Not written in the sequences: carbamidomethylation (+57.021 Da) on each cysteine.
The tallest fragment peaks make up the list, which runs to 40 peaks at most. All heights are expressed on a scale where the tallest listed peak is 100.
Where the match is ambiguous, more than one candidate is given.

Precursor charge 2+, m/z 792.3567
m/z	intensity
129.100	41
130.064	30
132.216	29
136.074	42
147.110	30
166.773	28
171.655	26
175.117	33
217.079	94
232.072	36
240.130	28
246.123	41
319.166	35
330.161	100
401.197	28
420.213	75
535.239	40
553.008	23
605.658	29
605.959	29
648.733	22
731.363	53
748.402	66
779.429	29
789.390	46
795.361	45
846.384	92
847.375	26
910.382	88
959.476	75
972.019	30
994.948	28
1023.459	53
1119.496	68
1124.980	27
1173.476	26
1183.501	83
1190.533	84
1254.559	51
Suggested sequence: TDIACLDM[Oxidation]LDTGSR
P(correct): 99%
Lower-ranked matches: none in contention
Elemental formula: C62H106N18O26S2
Calculated mass: 1582.6967 Da
Intensity explained: 54%
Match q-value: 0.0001
Neutral mass: 1582.699 Da
Residues whose order the peaks leave open: T1-D2, M8-L9, G12-S13
Assigned peaks:
y(1)	175.117
y(3)	319.166
y(4)	420.213
y(5)	535.239
y(7)	795.361
y(8)	910.382
y(9)	1023.459
y(10)	1183.501
b(2)	217.079
b(3)	330.161
b(4)	401.197
y(7)-CH4SO	731.363
y(8)-CH4SO	846.384
y(10)-CH4SO	1119.496
y(11)-CH4SO	1190.533

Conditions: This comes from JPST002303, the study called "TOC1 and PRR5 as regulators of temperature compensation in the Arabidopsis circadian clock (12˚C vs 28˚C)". The sample was obtained from Arabidopsis thaliana. Digestion protease: trypsin. Note that the data were acquired on Orbitrap Exploris 480 with HCD fragmentation.